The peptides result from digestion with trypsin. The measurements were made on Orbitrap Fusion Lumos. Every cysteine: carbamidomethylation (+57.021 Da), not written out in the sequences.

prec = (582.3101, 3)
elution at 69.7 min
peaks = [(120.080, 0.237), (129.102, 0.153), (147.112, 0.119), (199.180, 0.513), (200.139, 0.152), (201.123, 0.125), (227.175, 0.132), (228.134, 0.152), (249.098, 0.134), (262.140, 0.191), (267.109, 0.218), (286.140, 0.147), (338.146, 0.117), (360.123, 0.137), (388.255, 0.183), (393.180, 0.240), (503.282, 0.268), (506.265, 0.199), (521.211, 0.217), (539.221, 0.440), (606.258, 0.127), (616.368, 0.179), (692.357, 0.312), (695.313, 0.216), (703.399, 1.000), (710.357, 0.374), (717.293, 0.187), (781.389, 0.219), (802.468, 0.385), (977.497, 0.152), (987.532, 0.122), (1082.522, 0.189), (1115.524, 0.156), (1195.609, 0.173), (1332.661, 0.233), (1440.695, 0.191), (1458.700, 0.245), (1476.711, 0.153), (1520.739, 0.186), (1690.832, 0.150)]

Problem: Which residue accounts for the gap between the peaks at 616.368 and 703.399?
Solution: The residue mass of serine (S) is 87.032, which matches the gap of 87.031.

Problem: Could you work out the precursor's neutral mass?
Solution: Take the m/z, subtract 1.00728, multiply what remains by 3, and you get 1743.908 Da.

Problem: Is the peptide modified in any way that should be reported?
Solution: Yes, it carries oxidation on M5.

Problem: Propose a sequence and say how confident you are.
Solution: LIPDM(ox)ATGQVSIDLGAK (0.98)

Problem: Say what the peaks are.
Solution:
m/z 703.40: y7
m/z 199.18: a2
m/z 802.47: y8
m/z 503.28: y5
m/z 388.26: y4
m/z 616.37: y6
m/z 129.10: y1-H2O
m/z 200.14: y2-H2O
m/z 286.14: int. DLG
m/z 360.12: int. PDM(ox)
m/z 227.18: b2
m/z 201.12: y2-NH3
m/z 147.11: y1

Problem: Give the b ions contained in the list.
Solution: b2.

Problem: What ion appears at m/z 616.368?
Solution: What appears at m/z 616.368 is y6, namely the last 6 residues (IDLGAK), charge 1+.

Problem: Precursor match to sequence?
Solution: Since the calculated m/z is 582.3098, the error works out to +0.4 ppm.